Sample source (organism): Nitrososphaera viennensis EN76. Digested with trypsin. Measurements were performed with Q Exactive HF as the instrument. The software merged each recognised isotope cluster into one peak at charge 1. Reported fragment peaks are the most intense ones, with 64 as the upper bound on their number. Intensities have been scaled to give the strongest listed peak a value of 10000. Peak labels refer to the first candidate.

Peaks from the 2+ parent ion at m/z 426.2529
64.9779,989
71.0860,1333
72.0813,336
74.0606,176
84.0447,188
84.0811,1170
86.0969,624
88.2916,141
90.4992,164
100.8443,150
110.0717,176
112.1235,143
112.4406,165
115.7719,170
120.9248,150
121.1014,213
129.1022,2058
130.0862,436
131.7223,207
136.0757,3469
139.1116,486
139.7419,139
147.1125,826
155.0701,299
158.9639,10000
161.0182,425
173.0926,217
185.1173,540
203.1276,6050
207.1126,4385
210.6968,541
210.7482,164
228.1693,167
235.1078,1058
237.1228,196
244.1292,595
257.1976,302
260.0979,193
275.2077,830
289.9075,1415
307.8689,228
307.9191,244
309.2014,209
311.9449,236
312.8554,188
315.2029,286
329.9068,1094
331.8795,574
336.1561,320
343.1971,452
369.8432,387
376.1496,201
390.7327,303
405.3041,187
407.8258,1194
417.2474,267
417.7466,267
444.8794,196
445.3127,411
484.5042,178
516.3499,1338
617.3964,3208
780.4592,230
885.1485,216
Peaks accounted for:
- 147.1125: y1 +K
- 275.2077: y2 +K
- 445.3127: y4 +AV
- 516.3499: y5 +A
- 617.3964: y6 +T
- 309.2014: y6²⁺
- 780.4592: y7 +Y
- 390.7327: y7²⁺
- 235.1078: b2 +AY
- 336.1561: b3 +T
- 129.1022: y1-H2O
- 130.0862: y1-NH3
- 257.1976: y2-H2O
- 207.1126: a2
- 417.2474: precursor-H2O²⁺
- 244.1292: int. TAA
- 343.1971: int. TAAV
- 72.0813: immonium V
- 74.0606: immonium T
- 84.0811: immonium K-NH3
- 136.0757: immonium Y
- 417.7466: precursor-H2O²⁺ M+1
Candidates: {"AYTAAVKK": "near certain, 99%"}
Modified residues: none
Chemical formula: C39H66N10O11
Calculated mass: 850.4913 Da
Error: -0.0 ppm
Intensity explained: 42%
Backbone bonds with an ion: 6 of 7
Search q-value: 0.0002
Taxon: Nitrososphaera viennensis
Neutral mass: 850.491 Da
Stretches of unproven order: A5-V6